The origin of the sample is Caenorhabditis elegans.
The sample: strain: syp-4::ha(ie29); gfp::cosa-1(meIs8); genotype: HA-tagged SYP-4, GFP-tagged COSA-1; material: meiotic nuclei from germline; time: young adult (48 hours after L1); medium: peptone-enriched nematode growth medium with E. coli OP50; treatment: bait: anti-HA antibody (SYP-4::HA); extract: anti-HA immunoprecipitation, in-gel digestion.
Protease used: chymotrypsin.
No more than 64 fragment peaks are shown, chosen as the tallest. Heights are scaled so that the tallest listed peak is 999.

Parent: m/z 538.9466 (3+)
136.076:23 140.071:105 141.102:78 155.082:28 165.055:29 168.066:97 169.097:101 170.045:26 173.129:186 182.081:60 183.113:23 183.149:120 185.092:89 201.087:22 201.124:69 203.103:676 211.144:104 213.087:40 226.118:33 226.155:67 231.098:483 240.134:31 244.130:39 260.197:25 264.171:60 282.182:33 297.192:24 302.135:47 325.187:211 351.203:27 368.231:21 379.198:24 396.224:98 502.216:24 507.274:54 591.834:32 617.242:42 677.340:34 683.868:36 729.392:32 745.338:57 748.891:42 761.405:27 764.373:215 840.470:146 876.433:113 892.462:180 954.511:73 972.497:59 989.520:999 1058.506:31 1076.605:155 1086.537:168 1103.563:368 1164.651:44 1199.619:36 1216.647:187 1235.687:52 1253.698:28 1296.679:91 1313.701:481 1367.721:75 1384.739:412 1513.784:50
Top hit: TEAPLNPKSNREKM (confidence 99%)
Mods: none
Intensity explained: 73%
Cleavages seen: 9 of 13
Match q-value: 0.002
Source protein: Actin (act-5, O45815)
Residues: 106-119
Measured neutral mass: 1613.818 Da
Order not fixed by the main ion series: N10-M14
Labelled peaks: 989.520 [y8], 203.103 [a2], 231.098 [b2], 1313.701 [y11], 1384.739 [y12], 1103.563 [y9], 764.373 [y6], 325.187 [internal PLN], 1216.647 [y10], 892.462 [y7], 1086.537 [y9-NH3], 183.149 [internal PL-CO], 211.144 [internal PL], 169.097 [internal AP], 396.224 [internal APLN], 1296.679 [y11-NH3], 141.102 [internal AP-CO], 1367.721 [y12-NH3], 226.155 [internal PK], 972.497 [y8-NH3], 1513.784 [y13], 302.135 [b3], 213.087 [b2-H2O], 1199.619 [y10-NH3], 683.868 [y12-H2O^2], 677.340 [y5], 282.182 [internal APL], 201.087 [internal EA]